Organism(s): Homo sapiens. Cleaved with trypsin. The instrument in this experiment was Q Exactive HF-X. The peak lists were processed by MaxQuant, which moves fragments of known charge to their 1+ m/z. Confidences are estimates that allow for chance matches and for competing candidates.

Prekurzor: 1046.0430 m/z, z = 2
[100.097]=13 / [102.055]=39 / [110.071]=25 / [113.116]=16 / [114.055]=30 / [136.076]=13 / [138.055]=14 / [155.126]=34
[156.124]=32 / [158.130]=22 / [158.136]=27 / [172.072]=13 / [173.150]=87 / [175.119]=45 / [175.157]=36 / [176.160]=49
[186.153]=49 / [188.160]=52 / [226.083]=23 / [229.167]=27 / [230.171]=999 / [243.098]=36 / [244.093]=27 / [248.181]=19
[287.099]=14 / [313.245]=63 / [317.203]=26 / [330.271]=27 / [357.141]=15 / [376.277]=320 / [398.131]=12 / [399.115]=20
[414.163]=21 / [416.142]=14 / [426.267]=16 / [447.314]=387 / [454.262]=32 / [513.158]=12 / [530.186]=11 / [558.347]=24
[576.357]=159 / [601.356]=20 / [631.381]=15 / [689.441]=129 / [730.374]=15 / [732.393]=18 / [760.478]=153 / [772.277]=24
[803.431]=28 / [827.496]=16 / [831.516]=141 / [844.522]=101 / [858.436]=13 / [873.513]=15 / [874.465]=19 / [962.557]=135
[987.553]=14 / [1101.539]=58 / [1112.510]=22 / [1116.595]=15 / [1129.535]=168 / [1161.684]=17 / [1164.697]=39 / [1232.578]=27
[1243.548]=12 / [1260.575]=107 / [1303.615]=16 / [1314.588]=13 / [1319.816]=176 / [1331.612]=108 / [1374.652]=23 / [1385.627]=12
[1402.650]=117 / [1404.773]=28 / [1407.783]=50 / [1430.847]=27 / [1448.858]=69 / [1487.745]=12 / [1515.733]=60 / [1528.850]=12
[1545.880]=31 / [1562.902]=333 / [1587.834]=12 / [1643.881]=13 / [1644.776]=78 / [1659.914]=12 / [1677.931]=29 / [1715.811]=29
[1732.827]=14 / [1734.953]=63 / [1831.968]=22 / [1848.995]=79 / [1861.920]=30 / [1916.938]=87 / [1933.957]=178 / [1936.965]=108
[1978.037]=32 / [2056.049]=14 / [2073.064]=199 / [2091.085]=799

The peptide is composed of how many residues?
Number of residues: 15.

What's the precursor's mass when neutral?
2090.071 Da, found by subtracting 1.00728 from the m/z and multiplying the difference by 2.

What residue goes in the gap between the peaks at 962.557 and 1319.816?
Difference 357.259, in line with lysine (K) with a TMT 6/10/11-plex tag (residue mass 357.258).

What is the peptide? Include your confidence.
[Acetyl]-AENGDNEK[TMT6plex]MAALEAK[TMT6plex]
Confidence: 99%

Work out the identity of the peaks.
immonium E at 102.055 | b1 at 114.055 | int(NG) at 172.072 | int(EN-H2O) at 226.083 | whole tag at 230.171 | b2 at 243.098 | int(EN) at 244.093 | int(NGD) at 287.099 | b3 at 357.141 | y1 at 376.277 | b4 at 414.163 | int(ENGD) at 416.142 | y2 at 447.314 | y3-H2O at 558.347 | y3 at 576.357 | int(NEK[TMT6plex]) at 601.356 | int(K[TMT6plex]MAA) at 631.381 | y4 at 689.441 | int(NEK[TMT6plex]M) at 732.393 | y5 at 760.478 | b7 at 772.277 | y6 at 831.516 | y7 at 962.557 | a8 at 1101.539 | b8-NH3 at 1112.510 | b8 at 1129.535 | a9 at 1232.578 | b9-NH3 at 1243.548 | b9 at 1260.575 | a10 at 1303.615 | b10-NH3 at 1314.588 | y8 at 1319.816 | b10 at 1331.612 | a11 at 1374.652 | b11-NH3 at 1385.627 | b11 at 1402.650 | y9-H2O at 1430.847 | y9 at 1448.858 | a12 at 1487.745 | b12 at 1515.733 | y10-NH3 at 1545.880 | y10 at 1562.902 | b13 at 1644.776 | y11-H2O at 1659.914 | y11 at 1677.931 | b14 at 1715.811 | y12 at 1734.953 | y13-NH3 at 1831.968 | y13 at 1848.995 | y14 at 1978.037 | precursor at 2091.085

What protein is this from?
Lupus La protein (SSB, P05455), residues 2 to 16.

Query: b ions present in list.
b1, b2, b3, b4, b7, b8, b9, b10, b11, b12, b13 and b14.